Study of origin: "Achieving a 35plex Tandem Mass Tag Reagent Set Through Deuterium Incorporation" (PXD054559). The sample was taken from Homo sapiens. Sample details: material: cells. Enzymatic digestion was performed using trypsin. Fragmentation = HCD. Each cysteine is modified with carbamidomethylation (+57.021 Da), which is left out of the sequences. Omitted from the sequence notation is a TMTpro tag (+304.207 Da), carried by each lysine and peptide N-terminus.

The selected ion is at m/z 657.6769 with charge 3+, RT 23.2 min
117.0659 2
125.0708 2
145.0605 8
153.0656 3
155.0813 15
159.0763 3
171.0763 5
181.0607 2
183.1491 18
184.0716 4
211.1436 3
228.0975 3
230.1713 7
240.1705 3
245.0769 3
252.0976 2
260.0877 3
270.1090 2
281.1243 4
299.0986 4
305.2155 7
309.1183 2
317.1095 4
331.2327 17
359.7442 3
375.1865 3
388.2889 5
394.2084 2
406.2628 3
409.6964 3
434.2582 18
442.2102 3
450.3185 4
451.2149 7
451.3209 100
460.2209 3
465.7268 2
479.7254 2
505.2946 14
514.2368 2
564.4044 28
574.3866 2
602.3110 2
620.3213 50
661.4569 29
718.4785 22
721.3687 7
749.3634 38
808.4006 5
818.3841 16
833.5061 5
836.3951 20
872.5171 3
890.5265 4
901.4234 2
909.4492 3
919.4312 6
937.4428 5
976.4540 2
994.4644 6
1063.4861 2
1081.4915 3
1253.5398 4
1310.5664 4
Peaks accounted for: {"y_1": 451.3209, "y_2": 564.4044, "y_3": 661.4569, "y_3^2+": 331.2327, "y_4": 718.4785, "y_4^2+": 359.7442, "y_5": 833.5061, "y_6": 890.5265, "b_1": 434.2582, "b_2": 505.2946, "b_3": 620.3213, "b_4": 749.3634, "b_5": 836.3951, "b_6": 937.4428, "b_7": 994.4644, "b_8": 1081.4915, "b_10": 1253.5398, "b_11": 1310.5664, "y_6-H2O": 872.5171, "b_3-H2O": 602.3110, "b_5-H2O": 818.3841, "b_6-H2O": 919.4312, "b_7-H2O": 976.4540, "b_8-H2O": 1063.4861, "a_1": 406.2628, "a_4": 721.3687, "a_5": 808.4006, "a_6": 909.4492, "int. GS-CO": 117.0659, "int. GS": 145.0605, "int. GP": 155.0813, "int. TG": 159.0763, "int. PI-CO": 183.1491, "int. PI": 211.1436, "int. DE": 245.0769, "int. SGD": 260.0877, "int. DGP": 270.1090, "int. GSGD": 317.1095, "cleaved tag": 305.2155}
Ranking:
1. EADESTGSGDGPIK (prob. 0.99)
Monoisotopic mass: 1970.0090 Da
Mass error: -0.0 ppm
Matched intensity: 86%
Backbone bonds with an ion: 13 of 13
Protein's organism: Homo sapiens